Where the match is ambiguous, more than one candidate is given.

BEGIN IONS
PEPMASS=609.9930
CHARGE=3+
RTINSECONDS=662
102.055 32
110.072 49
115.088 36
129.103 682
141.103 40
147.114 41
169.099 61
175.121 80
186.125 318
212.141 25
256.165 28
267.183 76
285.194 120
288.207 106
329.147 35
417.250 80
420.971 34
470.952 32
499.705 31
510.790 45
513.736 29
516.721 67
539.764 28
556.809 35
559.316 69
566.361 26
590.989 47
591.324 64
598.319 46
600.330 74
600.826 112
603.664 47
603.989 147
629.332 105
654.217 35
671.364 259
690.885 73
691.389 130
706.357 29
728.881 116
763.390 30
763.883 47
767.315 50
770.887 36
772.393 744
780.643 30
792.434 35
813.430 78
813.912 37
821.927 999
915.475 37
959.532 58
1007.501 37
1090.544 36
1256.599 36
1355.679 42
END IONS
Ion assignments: 102.055 Imm-E | 169.099 b2-17 | 175.121 y1 | 186.125 b2 | 267.183 b3-18 | 285.194 b3 | 288.207 y2 | 417.250 y3 | 590.989 y15^3 | 591.324 b11-18^2 | 600.330 b11^2 | 603.989 p-18^3 | 629.332 y5 | 671.364 y11^2 | 706.357 b13^2 | 728.881 y12^2 | 763.390 y13-18^2 | 763.883 y13-17^2 | 770.887 b14^2 | 772.393 y13^2 | 813.430 y14-17^2 | 821.927 y14^2
Possible identities:
* GKVSDGLREKEPDEIR - almost certain
PTMs: none
Bonds covered: 9 of 15
Measured neutral mass: 1826.957 Da
Order taken from the database: G6-E11, P12-D13

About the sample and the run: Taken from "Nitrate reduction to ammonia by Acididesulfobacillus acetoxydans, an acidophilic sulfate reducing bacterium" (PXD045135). The origin of the sample is Acididesulfobacillus acetoxydans. Experimental condition: strain: DSM 29876; material: cells; medium: anoxic basal medium with glycerol and yeast extract; time: mid-exponential phase; treatment: sulfate as electron acceptor (20 mM sulfate). The protein sample was treated with trypsin for digestion. Peptides were fragmented with HCD and the spectra were recorded on Orbitrap Exploris 480.